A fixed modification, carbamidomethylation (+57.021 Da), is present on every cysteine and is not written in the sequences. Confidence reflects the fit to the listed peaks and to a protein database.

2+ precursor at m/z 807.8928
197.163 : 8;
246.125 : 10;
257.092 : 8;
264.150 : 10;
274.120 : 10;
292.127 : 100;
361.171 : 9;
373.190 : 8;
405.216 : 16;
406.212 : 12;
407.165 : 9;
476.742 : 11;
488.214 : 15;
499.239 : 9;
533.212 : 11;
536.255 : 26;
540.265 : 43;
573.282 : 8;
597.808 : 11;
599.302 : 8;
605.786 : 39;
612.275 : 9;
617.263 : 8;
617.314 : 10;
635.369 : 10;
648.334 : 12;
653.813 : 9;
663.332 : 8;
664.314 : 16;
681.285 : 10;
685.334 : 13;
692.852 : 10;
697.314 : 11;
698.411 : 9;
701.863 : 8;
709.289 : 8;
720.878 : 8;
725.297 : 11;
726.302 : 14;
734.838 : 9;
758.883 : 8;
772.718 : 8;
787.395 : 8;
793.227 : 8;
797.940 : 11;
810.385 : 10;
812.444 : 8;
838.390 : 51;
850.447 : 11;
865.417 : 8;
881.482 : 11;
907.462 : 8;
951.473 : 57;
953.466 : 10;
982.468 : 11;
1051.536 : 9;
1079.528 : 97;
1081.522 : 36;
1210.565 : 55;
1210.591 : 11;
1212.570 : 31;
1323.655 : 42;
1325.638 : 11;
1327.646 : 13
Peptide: DVMQNHLLQMLCL [secure, 99%]
Theoretical neutral mass: 1613.7728 Da
Precursor error: -1.1 ppm
From protein: Glucose-6-phosphate 1-dehydrogenase (G6PD, P11413)
Annotation: 274.120 = y2-H2O, 292.127 = y2, 373.190 = int. LQM, 405.216 = y3, 536.255 = y4, 540.265 = b9++, 605.786 = b10++, 653.813 = b11-NH3++, 664.314 = y5, 725.297 = b6, 810.385 = a7, 838.390 = b7, 951.473 = b8, 1051.536 = a9, 1079.528 = b9, 1210.565 = b10, 1323.655 = b11

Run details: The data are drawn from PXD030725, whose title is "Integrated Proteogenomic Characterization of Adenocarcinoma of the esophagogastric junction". The origin of the sample is Homo sapiens. Conditions of this sample: material: esophagogastric junction tissue. Peptides were generated by digestion with trypsin. Measurements were performed with autoflex as the instrument.